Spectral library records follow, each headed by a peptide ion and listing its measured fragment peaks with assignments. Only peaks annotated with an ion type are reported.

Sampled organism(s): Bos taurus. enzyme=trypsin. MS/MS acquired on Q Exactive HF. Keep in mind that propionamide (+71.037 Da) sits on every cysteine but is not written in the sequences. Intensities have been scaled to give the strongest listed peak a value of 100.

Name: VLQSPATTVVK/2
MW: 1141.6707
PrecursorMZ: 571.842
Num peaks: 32
84.045 16 imm(Q-NH3)
84.081 10 imm(K-NH3)
86.097 54 imm(L/I)
101.071 50 imm(Q)
129.102 16 y1-H2O
130.086 5 y1-NH3
147.113 18 y1
171.149 11 internal-VV-CO
173.091 5 internal-AT
185.165 100 a2
188.102 5 internal-QS-CO
198.087 9 internal-QS-H2O
199.143 23 internal-VV
213.159 41 b2
216.098 12 internal-QS
242.150 16 internal-LQ
246.180 5 y2
329.181 5 internal-LQS
341.218 14 b3
357.178 5 internal-SPAT
358.221 23 y7++
428.249 5 b4
446.299 10 y4
456.760 34 y9-H2O++
470.260 4 internal-PATTV
547.345 7 y5
618.388 5 y6
715.433 60 y7
802.464 51 y8
912.510 7 y9-H2O
913.499 20 y9-NH3
930.523 22 y9
Assignment confidence: 0.99

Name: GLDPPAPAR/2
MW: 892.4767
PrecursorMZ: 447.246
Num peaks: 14
70.066 11 imm(P)
86.097 17 imm(L/I)
143.118 80 a2
171.113 70 b2
175.119 4 y1
213.087 2 internal-DP
256.153 6 y5++
286.139 24 b3
304.679 84 y6++
353.681 3 y7-NH3++
362.193 20 y7++
511.297 20 y5
608.350 100 y6
723.376 14 y7
Assignment confidence: 0.98

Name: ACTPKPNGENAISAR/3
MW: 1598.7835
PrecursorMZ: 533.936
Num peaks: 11
158.093 25 y1-NH3
175.120 53 y1
218.096 94 a2
246.091 46 b2
333.189 51 y3
446.278 44 y4
514.759 32 y10++
627.335 46 y12++
631.356 47 y6
677.860 58 y13++
1028.518 100 y10
Assignment confidence: 0.99

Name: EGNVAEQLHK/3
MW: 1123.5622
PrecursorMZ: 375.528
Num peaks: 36
84.045 100 imm(E-H2O)
84.081 30 imm(K-NH3)
86.097 68 imm(L/I)
87.056 9 imm(N)
101.071 15 imm(Q)
102.055 34 a1
110.071 21 imm(H)
129.102 16 y1-H2O
130.086 16 y1-NH3
143.118 8 internal-VA-CO
147.113 32 y1
159.077 10 a2
169.061 52 b2-H2O
171.113 7 internal-VA
172.072 17 internal-GN
173.091 27 internal-AE-CO
187.071 7 b2
201.087 24 internal-AE
251.150 13 internal-LH
254.648 10 y4-NH3++
263.160 8 y4++
266.160 15 y2-H2O
283.104 73 b3-H2O
284.172 30 y2
318.677 41 y5-H2O++
327.682 15 y5++
363.201 66 y6++
397.257 20 y3
412.735 12 y7++
453.209 71 b5-H2O
489.754 10 y9-NH3++
507.303 14 y4-H2O
525.316 23 y4
636.346 13 y5-H2O
654.356 25 y5
725.391 23 y6
Assignment confidence: 0.99

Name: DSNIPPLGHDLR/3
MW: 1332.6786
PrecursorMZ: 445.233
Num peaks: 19
110.071 11 imm(H)
112.087 10 imm(R-NH3)
175.071 39 a2
175.119 18 y1
185.056 8 b2-H2O
203.067 27 b2
288.202 86 y2
299.099 13 b3-H2O
317.109 18 b3
355.702 11 y6++
404.227 47 y7++
439.228 5 prec-H2O+++
452.753 100 y8++
520.251 11 internal-PLGHD
597.311 21 y5
617.304 44 internal-PPLGHD
710.392 13 y6
807.444 41 y7
904.496 14 y8
Assignment confidence: 0.99